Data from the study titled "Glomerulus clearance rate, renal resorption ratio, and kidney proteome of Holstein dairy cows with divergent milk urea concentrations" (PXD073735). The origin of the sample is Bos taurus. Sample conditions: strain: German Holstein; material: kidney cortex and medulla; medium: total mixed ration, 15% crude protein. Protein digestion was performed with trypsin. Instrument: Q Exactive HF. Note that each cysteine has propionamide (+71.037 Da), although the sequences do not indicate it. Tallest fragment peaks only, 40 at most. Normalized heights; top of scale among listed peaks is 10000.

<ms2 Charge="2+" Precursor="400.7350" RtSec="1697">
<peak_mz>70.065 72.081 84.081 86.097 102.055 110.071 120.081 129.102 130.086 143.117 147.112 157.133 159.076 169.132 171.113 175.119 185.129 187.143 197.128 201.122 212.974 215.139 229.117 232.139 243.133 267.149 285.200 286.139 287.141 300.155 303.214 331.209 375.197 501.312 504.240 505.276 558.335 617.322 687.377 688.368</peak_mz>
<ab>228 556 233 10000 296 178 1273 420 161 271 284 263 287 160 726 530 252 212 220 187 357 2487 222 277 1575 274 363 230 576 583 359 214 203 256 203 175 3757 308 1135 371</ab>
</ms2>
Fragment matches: 72.08 (imm(V)), 86.10 (imm(L/I)), 102.06 (imm(E)), 143.12 (internal VA-CO), 171.11 (internal VA), 175.12 (y(1)), 215.14 (a(2)), 232.14 (y(2)), 243.13 (b(2)), 286.14 (internal EGV), 300.16 (b(3)), 331.21 (y(3)), 501.31 (y(5)), 558.34 (y(6)), 687.38 (y(7))
Top hit: IEGVAVGR (99%)
Mods: none; Elemental formula: C34H61N11O11; Monoisotopic mass: 799.4552 Da; Precursor mass error: +0.3 ppm; Protein match: Uridine diphosphate glucose pyrophosphatase NUDT14 (NUDT14, Q05B60); Position in protein: 4-11; Organism: Bos taurus; Observed mass: 799.455 Da; Stretches of unproven order: V4-A5